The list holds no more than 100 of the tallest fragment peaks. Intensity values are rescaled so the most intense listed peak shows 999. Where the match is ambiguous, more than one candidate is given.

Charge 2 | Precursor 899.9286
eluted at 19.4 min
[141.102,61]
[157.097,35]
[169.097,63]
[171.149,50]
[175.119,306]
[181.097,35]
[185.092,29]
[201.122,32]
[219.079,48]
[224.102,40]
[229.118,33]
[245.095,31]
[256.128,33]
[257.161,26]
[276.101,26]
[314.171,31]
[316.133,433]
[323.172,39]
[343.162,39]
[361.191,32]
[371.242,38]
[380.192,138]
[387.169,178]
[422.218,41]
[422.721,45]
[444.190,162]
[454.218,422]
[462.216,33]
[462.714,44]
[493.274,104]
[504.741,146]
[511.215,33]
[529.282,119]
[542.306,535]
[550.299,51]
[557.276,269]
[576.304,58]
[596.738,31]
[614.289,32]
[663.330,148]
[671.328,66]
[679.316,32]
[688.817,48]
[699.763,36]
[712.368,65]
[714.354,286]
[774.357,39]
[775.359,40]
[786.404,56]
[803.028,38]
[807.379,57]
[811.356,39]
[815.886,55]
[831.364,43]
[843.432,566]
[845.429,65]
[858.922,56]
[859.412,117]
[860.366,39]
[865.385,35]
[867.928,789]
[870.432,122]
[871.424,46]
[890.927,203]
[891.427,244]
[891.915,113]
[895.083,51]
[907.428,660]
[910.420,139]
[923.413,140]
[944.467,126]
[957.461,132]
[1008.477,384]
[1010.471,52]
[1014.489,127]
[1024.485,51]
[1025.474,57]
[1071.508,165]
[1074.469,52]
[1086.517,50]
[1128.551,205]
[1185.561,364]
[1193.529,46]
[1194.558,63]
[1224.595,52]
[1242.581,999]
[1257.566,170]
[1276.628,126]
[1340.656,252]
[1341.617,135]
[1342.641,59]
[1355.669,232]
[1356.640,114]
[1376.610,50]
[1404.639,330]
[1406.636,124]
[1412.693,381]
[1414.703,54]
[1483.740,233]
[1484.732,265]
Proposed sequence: PAM[Oxidation]AGLGGGGGSGVGDGGGPVR
ID confidence: 99%
Mods: oxidation on M3
Intensity explained: 57%
Cleavages seen: 15 of 21
Species: Homo sapiens
Order taken from the database: P1-A2, G13-V14, G15-D16, P20-V21
Annotation: a(2) at 141.102; internal GV at 157.097; b(2) at 169.097; y(1) at 175.119; internal AM[Oxidation] at 219.079; y(2)-NH3 at 257.161; internal M[Oxidation]AG at 276.101; b(3) at 316.133; b(4)-CH4SO at 323.172; y(3) at 371.242; b(5)-CH4SO at 380.192; b(4) at 387.169; b(5) at 444.190; b(6)-CH4SO at 493.274; a(6) at 529.282; y(6) at 542.306; b(7)-CH4SO at 550.299; b(6) at 557.276; b(7) at 614.289; b(8) at 671.328; y(8) at 714.354; y(20)-NH3++ at 807.379; y(20)++ at 815.886; parent-CH4SO++ at 867.928; y(10) at 870.432; parent-H2O++ at 890.927; parent-NH3++ at 891.427; y(11) at 957.461; y(12) at 1014.489; y(13) at 1071.508; y(14) at 1128.551; y(15) at 1185.561; y(16)-H2O at 1224.595; y(16) at 1242.581; b(16) at 1257.566; y(17) at 1355.669; y(18) at 1412.693; y(19) at 1483.740; y(19) M+1 at 1484.732

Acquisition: The sample under study is from Homo sapiens. Recorded for this sample: run type: fraction series; strain: Jurkat; material: cell lysate; extract: ubiquitinated peptides (COFRADIC enrichment); method: Q Exactive. The experiment used HCD for fragmentation.